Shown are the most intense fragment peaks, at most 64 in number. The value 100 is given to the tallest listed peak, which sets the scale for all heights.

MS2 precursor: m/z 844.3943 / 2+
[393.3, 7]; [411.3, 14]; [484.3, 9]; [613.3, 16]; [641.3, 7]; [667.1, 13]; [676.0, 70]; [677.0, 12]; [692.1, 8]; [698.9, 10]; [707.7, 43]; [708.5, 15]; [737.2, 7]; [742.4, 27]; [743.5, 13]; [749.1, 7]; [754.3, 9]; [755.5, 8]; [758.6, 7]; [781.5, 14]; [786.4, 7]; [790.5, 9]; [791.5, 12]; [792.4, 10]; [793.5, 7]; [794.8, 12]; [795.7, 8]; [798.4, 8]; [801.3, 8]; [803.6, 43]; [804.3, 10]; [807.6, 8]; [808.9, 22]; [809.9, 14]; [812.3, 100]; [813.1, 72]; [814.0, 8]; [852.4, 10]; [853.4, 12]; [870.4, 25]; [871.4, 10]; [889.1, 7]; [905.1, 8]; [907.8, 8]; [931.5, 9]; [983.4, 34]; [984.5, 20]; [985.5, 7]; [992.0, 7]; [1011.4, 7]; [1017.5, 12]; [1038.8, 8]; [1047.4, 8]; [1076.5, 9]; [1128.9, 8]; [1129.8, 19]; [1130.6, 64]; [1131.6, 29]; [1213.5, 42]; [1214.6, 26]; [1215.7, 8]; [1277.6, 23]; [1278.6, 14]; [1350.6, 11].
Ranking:
- C(+57.02)LHM(+15.99)FLQEEAIDR(+10.01) [99%]
Chemical formula: C65[13C]6H112N16[15N]4O23S2
Theoretical neutral mass: 1686.7733 Da
Precursor error: +0.4 ppm
Matched intensity: 35%
Bond coverage: 8 of 12
Protein's organism: Homo sapiens
Order taken from the database: C1-L2, A10-R13
Labelled peaks: b3-18 (393.3); b3 (411.3); y4 (484.3); y5 (613.3); y11-18(2+) (698.9); y11(2+) (707.7); y6 (742.4); y6 13C (743.5); b6-17 (801.3); y7-18 (852.4); y7-17 (853.4); y7 (870.4); y7 13C (871.4); y8 (983.4); y8 13C (984.5); y9 (1130.6); y9 13C (1131.6); y10 (1277.6); y10 13C (1278.6)

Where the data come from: The sample was obtained from Homo sapiens. The study identifies interaction partners of the retromer-associated sorting nexin SNX3 in human cells to understand how SNX3-retromer sorts the Wnt chaperone Wntless. GFP, GFP-SNX3 and GFP-SNX12 expressing RPE-1 cells were SILAC-labelled, immunoisolated with GFP traps, pooled and analysed together in one multiplexed LC-MS/MS dataset. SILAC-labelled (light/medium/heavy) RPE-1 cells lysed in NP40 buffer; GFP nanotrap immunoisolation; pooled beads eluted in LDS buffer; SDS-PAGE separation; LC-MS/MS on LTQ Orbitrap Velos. The sample: strain: RPE-1; material: cell lysate; extract: GFP nanotrap immunoprecipitation; silac channels: GFP (light), GFP-SNX3 (medium), GFP-SNX12 (heavy). enzyme=trypsin. Instrument = LTQ Orbitrap Velos; fragmentation = CID. Low-resolution MS/MS; allow 0.5 m/z on fragment masses.